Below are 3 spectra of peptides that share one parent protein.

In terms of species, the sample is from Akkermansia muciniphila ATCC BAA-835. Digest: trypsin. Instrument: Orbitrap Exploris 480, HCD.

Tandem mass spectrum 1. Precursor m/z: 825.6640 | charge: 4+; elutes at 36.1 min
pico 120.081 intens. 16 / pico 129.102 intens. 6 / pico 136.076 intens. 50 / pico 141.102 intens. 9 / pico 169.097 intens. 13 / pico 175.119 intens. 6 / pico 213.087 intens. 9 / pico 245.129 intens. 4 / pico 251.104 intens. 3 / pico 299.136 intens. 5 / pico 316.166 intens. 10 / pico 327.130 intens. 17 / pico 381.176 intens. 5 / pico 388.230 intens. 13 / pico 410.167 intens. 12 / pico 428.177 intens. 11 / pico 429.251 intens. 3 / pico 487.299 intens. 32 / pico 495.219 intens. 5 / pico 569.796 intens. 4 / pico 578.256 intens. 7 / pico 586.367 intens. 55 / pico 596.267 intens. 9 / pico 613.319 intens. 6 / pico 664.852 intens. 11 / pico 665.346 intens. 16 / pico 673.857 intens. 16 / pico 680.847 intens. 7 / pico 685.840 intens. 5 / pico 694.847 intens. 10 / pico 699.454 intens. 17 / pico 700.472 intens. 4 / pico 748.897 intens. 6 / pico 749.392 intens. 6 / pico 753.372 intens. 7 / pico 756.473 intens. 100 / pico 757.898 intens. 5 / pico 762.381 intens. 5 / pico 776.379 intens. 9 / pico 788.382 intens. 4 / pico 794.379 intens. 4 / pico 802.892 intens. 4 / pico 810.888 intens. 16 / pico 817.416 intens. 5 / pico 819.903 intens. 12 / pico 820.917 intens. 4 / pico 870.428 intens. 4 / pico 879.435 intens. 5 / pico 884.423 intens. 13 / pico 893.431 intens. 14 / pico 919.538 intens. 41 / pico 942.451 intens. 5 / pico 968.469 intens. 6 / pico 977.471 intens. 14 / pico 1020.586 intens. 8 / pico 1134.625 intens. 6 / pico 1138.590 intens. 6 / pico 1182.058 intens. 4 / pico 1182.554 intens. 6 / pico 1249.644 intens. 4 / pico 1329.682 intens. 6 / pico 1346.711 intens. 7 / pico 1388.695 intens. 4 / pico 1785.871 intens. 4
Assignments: 120.081 is F immonium | 136.076 is Y immonium | 141.102 is a2+ | 169.097 is b2+ | 175.119 is y1+ | 213.087 is internal PD | 245.129 is internal PF | 251.104 is internal SY | 316.166 is b3+ | 327.130 is internal PDN | 381.176 is internal PAPD | 388.230 is y3+ | 428.177 is internal PDNT | 429.251 is b4+ | 487.299 is y4+ | 495.219 is internal PAPDN | 569.796 is b10++ | 586.367 is y5+ | 596.267 is internal PAPDNT | 613.319 is b11++ | 664.852 is y12-H2O++ | 665.346 is y12-NH3++ | 673.857 is y12++ | 685.840 is b12-H2O++ | 694.847 is b12++ | 699.454 is y6+ | 748.897 is y14-H2O++ | 749.392 is y14-NH3++ | 756.473 is y7+ | 757.898 is y14++ | 776.379 is b13++ | 794.379 is b21+++ | 810.888 is b14-H2O++ | 819.903 is b14++ | 879.435 is b8-NH3+ | 884.423 is b15-H2O++ | 893.431 is b15++ | 919.538 is y8+ | 968.469 is b17-H2O++ | 977.471 is b17++ | 1020.586 is y9+ | 1134.625 is y10+ | 1138.590 is b10+ | 1182.058 is b21-H2O++ | 1182.554 is b21-NH3++ | 1249.644 is y11+ | 1329.682 is y12-NH3+ | 1346.711 is y12+ | 1388.695 is b12+ | 1785.871 is b15+
Matches:
#1 APFISHKDIESYYSFPAPDNTYGIVVNVR	very strong, 99%

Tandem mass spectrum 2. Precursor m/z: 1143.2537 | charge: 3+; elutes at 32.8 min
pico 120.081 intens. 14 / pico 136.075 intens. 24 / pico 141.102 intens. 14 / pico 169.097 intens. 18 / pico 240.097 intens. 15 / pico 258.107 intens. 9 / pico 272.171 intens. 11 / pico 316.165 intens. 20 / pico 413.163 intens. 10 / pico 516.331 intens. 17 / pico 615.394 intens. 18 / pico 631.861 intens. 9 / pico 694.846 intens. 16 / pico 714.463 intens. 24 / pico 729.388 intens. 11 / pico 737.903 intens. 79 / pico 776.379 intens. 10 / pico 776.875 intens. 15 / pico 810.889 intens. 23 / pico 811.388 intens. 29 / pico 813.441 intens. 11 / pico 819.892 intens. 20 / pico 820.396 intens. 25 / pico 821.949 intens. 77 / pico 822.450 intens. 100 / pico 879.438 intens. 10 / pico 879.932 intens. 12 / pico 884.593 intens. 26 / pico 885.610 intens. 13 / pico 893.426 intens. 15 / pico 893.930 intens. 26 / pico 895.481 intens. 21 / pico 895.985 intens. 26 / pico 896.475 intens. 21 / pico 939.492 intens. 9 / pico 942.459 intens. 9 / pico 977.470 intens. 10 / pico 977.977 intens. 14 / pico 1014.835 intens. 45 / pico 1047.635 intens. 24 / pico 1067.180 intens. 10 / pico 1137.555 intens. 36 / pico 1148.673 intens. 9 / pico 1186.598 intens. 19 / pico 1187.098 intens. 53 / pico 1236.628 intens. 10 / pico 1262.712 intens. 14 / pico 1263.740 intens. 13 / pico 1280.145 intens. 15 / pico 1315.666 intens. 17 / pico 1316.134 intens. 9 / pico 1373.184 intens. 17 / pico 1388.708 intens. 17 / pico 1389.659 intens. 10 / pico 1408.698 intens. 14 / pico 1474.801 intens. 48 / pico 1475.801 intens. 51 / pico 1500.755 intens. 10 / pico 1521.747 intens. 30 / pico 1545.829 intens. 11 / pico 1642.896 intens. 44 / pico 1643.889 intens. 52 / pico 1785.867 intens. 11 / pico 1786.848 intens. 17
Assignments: 120.081 is F immonium | 136.075 is Y immonium | 141.102 is a2+ | 169.097 is b2+ | 316.165 is b3+ | 516.331 is y4+ | 615.394 is y5+ | 631.861 is y11++ | 694.846 is b12++ | 714.463 is y6+ | 729.388 is y13-NH3++ | 737.903 is y13++ | 776.379 is b13++ | 776.875 is b13++ M+1 | 810.889 is b14-H2O++ | 811.388 is b14-NH3++ | 813.441 is y15-NH3++ | 819.892 is b14++ | 820.396 is b14++ M+1 | 821.949 is y15++ | 822.450 is y15++ M+1 | 879.438 is b8-NH3+ | 893.426 is b15++ | 893.930 is b15++ M+1 | 895.481 is y16++ | 895.985 is y16++ M+1 | 896.475 is b8+ | 977.470 is b17++ | 977.977 is b17++ M+1 | 1047.635 is y9+ | 1148.673 is y10+ | 1262.712 is y11+ | 1474.801 is y13+ | 1475.801 is y13+ M+1 | 1545.829 is y14+ | 1642.896 is y15+ | 1643.889 is y15+ M+1 | 1785.867 is b15+
Matches:
#1 APFISHKDIESYYSFPAPDNTYGIVVNVRK	very strong, 99%

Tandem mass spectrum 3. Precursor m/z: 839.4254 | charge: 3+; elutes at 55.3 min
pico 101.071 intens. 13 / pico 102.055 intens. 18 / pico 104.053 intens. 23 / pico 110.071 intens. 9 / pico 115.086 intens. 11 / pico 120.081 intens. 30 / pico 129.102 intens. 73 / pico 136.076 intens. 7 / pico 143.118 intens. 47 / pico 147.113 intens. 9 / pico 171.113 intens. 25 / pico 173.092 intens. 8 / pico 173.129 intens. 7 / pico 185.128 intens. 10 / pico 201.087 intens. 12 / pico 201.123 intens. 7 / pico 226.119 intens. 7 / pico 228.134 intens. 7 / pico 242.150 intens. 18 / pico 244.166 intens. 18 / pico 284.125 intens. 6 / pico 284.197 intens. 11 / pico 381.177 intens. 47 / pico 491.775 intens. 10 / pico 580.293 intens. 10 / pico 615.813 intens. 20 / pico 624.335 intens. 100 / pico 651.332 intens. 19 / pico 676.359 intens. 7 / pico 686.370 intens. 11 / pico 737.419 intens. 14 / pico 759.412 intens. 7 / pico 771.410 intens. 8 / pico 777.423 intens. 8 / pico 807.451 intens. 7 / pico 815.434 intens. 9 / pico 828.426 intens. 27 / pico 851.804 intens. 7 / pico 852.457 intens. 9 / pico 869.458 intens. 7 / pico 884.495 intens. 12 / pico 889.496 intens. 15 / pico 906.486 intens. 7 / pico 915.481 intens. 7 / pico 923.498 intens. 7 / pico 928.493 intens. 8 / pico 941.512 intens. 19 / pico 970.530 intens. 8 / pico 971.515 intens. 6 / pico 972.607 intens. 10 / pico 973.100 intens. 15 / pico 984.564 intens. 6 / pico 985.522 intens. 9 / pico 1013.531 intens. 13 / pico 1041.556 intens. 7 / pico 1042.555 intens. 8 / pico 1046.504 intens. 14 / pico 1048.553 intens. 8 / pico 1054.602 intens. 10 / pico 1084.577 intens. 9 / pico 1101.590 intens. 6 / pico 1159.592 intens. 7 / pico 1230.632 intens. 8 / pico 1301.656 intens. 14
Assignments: 102.055 is E immonium | 104.053 is M immonium | 120.081 is F immonium | 129.102 is y1-H2O+ | 147.113 is y1+ | 185.128 is b2+ | 244.166 is y2+ | 284.125 is internal PAD | 284.197 is b3+ | 381.177 is internal PPAD | 624.335 is y6+ | 737.419 is y7+ | 884.495 is y8+ | 1013.531 is y9+ | 1046.504 is b11+ | 1084.577 is y10+ | 1159.592 is b12+ | 1230.632 is b13+ | 1301.656 is b14+
Matches:
#1 LAVMGGFSPADLAAMAEFIPPADPK	very strong, 99%

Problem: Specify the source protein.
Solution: Uncharacterized protein (Amuc_0464, B2UNJ0).

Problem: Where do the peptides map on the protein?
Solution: APFISHKDIESYYSFPAPDNTYGIVVNVR (67-95), APFISHKDIESYYSFPAPDNTYGIVVNVRK (67-96), LAVMGGFSPADLAAMAEFIPPADPK (138-162).

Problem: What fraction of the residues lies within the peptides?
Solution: 55 of its 209 residues (26%).